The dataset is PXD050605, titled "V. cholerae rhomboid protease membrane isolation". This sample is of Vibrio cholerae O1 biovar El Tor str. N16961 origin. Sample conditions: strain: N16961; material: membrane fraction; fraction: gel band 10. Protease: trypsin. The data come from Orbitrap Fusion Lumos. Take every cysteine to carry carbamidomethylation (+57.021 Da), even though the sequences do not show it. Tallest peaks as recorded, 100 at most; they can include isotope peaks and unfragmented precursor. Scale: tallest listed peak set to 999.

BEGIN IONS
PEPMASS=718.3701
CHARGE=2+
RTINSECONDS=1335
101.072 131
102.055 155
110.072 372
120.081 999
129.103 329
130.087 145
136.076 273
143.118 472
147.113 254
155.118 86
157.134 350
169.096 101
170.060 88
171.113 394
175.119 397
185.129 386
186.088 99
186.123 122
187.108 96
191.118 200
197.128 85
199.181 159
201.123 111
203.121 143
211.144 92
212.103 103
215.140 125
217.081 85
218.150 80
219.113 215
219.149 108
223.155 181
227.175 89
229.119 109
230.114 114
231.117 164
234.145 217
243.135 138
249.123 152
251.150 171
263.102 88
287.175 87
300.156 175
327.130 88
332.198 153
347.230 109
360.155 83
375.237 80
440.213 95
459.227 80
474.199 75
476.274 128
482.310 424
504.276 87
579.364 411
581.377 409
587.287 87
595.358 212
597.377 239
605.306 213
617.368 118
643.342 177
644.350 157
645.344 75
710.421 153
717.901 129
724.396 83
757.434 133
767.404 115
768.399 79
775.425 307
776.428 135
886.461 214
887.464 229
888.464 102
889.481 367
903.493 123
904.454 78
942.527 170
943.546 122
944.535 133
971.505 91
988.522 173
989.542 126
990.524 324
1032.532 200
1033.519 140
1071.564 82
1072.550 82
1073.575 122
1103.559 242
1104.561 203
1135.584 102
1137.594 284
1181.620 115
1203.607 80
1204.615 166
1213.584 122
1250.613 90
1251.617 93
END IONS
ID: LAFAEQGIEELSK via the M+1 peak
How sure: likely, 70%
Alternatives: LAFAEQ(deam)GIEELSK - long shot, 20%
A deamidated peptide is hard to tell from a heavier isotope of the unmodified one.
From protein: Cell division protein FtsZ (ftsZ, Q9KPH1)
Taxon: Vibrio cholerae
Peak labels (top candidate): 101.072 is Q immonium | 102.055 is E immonium | 120.081 is F immonium | 129.103 is y1-H2O | 130.087 is y1-NH3 | 147.113 is y1 | 157.134 is a2 | 185.129 is b2 | 234.145 is y2 | 300.156 is GIE internal | 332.198 is b3 | 347.230 is y3 | 476.274 is y4 | 605.306 is y5 | 775.425 is y7 | 776.428 is y7 M+1 | 886.461 is y8-NH3 | 887.464 is y8-NH3 M+1 | 888.464 is y8-NH3 M+2 | 903.493 is y8 | 1032.532 is y9 | 1103.559 is y10 | 1104.561 is y10 M+1 | 1250.613 is y11 | 1251.617 is y11 M+1